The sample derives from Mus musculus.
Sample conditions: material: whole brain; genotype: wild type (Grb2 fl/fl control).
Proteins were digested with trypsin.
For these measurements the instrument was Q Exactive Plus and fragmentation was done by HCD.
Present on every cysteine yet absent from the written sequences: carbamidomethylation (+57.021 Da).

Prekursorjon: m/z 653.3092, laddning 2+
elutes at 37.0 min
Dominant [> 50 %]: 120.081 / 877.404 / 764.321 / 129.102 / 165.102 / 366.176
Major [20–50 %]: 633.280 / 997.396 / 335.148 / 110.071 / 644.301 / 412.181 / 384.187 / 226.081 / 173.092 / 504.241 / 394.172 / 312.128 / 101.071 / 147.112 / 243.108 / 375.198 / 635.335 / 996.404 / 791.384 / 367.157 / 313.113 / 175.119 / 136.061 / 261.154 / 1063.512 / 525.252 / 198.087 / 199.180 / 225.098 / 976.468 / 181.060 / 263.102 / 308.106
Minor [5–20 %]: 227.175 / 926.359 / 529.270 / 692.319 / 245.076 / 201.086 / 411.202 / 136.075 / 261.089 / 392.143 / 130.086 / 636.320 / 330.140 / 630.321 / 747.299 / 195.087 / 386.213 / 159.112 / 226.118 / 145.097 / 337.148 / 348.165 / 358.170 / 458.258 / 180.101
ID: QNSVLMEENNK
Estimated confidence: near certain, 99%
Calculated monoisotopic mass: 1304.6031 Da | Intensity explained: 44% | Bonds covered: 9 of 10 | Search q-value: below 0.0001 | Protein's organism: Mus musculus | Measured neutral mass: 1304.604 Da | Order not fixed by the main ion series: Q1-N2
What each peak is: 877.404 y7, 764.321 y6, 129.102 y1-H2O, 633.280 y5, 644.301 precursor-H2O++, 412.181 b4-NH3, 226.081 b2-NH3, 504.241 y4, 312.128 b3-H2O, 101.071 a1, 147.112 y1, 243.108 b2, 375.198 y3, 313.113 b3-NH3, 261.154 y2, 1063.512 y9, 225.098 b2-H2O, 976.468 y8, 411.202 b4-H2O, 130.086 y1-NH3, 330.140 b3, 747.299 y6-NH3, 358.170 y3-NH3